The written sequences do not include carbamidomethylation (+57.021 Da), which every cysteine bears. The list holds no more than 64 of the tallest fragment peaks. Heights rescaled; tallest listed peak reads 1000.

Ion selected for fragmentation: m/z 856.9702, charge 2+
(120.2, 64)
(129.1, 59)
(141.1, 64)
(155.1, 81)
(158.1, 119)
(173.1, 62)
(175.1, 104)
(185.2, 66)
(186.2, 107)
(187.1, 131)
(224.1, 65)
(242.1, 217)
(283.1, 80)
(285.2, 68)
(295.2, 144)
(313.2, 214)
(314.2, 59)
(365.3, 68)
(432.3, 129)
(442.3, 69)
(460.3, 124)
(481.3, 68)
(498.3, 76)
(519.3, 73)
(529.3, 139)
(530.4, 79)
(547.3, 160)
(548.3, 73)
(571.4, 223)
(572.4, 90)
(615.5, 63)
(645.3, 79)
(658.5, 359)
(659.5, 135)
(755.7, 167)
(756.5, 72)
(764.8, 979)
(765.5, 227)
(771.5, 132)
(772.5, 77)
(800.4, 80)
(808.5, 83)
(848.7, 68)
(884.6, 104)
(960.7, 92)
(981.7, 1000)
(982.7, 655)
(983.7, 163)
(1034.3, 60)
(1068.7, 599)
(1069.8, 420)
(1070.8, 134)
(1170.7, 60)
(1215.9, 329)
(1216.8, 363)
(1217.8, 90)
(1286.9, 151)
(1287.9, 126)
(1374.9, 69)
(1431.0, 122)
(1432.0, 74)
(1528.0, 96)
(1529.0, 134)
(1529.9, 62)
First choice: NAPGSAFSPLLSPSLVR
Estimated confidence: very strong, 99%
Mods: none | Elemental formula: C77H125N21O23 | Intensity explained: 62% | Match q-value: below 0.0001 | From protein: Nucleoporin FG repeat region protein (TGME49_313430, S8EXW7) | Measured neutral mass: 1711.926 Da | Residues whose order the peaks leave open: N1-A2, G4-S5, P13-V16
Annotated peaks: 175.1 (y1), 571.4 (y5), 658.5 (y6), 771.5 (y7), 884.6 (y8), 981.7 (y9), 1068.7 (y10), 1215.9 (y11), 1286.9 (y12), 1431.0 (y14), 1528.0 (y15), 764.8 (y15++), 186.2 (b2), 283.1 (b3), 498.3 (b6), 645.3 (b7), 755.7 (y15-H2O++), 481.3 (b6-NH3), 158.1 (a2 or y1-NH3), 120.2 (immonium F), 572.4 (y5 iso1), 659.5 (y6 iso1), 772.5 (y7 iso1), 982.7 (y9 iso1), 1069.8 (y10 iso1), 1287.9 (y12 iso1), 1432.0 (y14 iso1)

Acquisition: Derived from Toxoplasma gondii. Digestion of the proteins employed trypsin. Mass spectrometer used: Orbitrap Eclipse. Low-resolution MS/MS; allow 0.5 m/z on fragment masses.